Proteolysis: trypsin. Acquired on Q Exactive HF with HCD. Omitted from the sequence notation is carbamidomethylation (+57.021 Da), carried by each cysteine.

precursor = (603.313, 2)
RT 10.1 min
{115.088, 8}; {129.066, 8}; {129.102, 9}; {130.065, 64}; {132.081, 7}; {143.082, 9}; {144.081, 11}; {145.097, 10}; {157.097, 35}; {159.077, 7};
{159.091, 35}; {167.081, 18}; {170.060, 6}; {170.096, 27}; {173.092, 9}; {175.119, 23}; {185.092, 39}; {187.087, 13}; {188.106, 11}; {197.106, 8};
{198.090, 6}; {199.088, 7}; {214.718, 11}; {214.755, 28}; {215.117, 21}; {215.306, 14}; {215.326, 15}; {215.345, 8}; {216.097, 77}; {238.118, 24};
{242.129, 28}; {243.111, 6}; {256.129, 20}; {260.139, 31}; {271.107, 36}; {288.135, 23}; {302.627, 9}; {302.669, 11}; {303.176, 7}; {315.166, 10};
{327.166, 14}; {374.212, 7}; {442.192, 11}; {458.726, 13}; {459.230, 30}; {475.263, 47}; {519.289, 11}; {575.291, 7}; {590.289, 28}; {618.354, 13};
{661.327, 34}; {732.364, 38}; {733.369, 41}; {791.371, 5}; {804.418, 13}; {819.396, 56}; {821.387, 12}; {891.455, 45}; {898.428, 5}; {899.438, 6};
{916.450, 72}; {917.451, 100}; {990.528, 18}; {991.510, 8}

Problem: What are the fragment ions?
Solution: 175.119 (y1), 519.289 (y5), 618.354 (y6), 804.418 (y8), 891.455 (y9), 990.528 (y10), 216.097 (b2), 315.166 (b3), 198.090 (b2-H2O), 188.106 (a2)

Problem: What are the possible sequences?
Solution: {"TNVSADVASSVR": 0.99}

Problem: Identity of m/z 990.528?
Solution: The annotation at m/z 990.528 is y10, which stands for the last 10 residues (VSADVASSVR), charge 1+.

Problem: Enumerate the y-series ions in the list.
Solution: y1, y5, y6, y8, y9 and y10.

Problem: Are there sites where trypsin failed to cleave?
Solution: Count: 0.